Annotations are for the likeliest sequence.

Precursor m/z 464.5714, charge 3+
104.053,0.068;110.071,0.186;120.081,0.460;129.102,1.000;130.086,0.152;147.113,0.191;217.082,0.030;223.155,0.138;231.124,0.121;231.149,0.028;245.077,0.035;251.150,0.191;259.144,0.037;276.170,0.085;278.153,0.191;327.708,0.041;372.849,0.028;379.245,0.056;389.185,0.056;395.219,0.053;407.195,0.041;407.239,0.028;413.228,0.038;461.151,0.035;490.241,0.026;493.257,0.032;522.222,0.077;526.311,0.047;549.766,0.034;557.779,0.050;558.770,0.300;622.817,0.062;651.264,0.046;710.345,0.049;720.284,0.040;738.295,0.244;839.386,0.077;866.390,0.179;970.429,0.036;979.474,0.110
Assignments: 104.053: M immonium | 110.071: H immonium | 120.081: F immonium | 129.102: y1-H2O+ | 130.086: y1-NH3+ | 147.113: y1+ | 217.082: int SE | 223.155: int HL-CO | 245.077: int ED | 251.150: int HL | 259.144: b2-NH3+ | 276.170: b2+ | 278.153: y2+ | 327.708: b5++ | 372.849: y9+++ | 379.245: int KHL | 389.185: y3-H2O+ | 395.219: b3-H2O+ | 407.195: y3+ | 413.228: b3+ | 461.151: int SEDE | 490.241: y8++ | 493.257: b8++ | 522.222: y4+ | 526.311: b4+ | 549.766: y9-H2O++ | 557.779: b9++ | 558.770: y9++ | 622.817: y10++ | 651.264: y5+ | 720.284: y6-H2O+ | 738.295: y6+ | 866.390: y7+ | 979.474: y8+
Leading candidate: FKHLKSEDEMK 0.99
Modified residues: none
Elemental formula: C61H98N16O19S
Calculated monoisotopic mass: 1390.6915 Da
Precursor error: +0.6 ppm
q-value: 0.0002
Taxon: Homo sapiens
Neutral mass: 1390.692 Da
Residues the ladder does not order: none

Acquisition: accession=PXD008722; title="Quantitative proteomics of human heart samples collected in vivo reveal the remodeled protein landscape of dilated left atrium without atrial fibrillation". The biological material was derived from Homo sapiens. The sample: material: right atrium biopsy; clinical group: mitral valve regurgitation; fraction: 11. Digestion of the proteins employed trypsin. Acquisition: HCD on Q Exactive.